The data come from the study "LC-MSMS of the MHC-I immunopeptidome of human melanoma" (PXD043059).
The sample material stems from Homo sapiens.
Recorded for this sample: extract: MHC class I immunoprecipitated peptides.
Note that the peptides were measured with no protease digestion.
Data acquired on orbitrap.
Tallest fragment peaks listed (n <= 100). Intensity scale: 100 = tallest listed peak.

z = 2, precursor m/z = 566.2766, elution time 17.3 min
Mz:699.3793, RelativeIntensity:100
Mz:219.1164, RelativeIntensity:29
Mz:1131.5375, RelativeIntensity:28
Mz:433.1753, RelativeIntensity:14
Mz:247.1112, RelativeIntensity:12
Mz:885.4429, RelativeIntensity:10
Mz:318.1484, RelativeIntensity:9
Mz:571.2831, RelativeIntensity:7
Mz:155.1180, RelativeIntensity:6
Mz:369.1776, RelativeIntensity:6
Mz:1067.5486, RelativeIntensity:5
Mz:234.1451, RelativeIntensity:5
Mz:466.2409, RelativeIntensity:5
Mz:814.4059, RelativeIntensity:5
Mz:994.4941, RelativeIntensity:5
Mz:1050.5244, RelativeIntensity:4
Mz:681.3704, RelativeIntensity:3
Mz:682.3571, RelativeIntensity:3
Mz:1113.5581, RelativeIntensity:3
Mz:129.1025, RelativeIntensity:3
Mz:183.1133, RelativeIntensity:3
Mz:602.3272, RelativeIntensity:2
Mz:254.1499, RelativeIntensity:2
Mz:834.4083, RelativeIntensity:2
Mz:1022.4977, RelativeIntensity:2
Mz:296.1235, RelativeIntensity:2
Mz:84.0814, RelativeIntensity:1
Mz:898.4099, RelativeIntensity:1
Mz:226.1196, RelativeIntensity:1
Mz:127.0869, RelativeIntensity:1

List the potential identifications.
M[+15.9949]VADPPRDSK
Estimated probability: 99%

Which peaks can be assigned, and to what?
- 84.08: imm(K-NH3)
- 129.10: y1-H2O
- 183.11: b2-CH4SO
- 219.12: a2
- 234.15: y2
- 247.11: b2
- 254.15: b3-CH4SO
- 318.15: b3
- 369.18: b4-CH4SO
- 433.18: b4
- 466.24: int DPPR
- 602.33: y5
- 681.37: y6-H2O
- 682.36: y6-NH3
- 699.38: y6
- 814.41: y7
- 834.41: b8-CH4SO
- 885.44: y8
- 898.41: b8

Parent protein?
Neutral amino acid transporter B(0) (SLC1A5, Q15758), residues 1 to 10.

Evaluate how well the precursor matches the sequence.
Using the theoretical m/z of 566.2768, one obtains an error of -0.3 ppm.

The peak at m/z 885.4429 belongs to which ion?
At m/z 885.4429: y8, corresponding to the last 8 residues (ADPPRDSK), charge 1+.

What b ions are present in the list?
b2, b3, b4 and b8.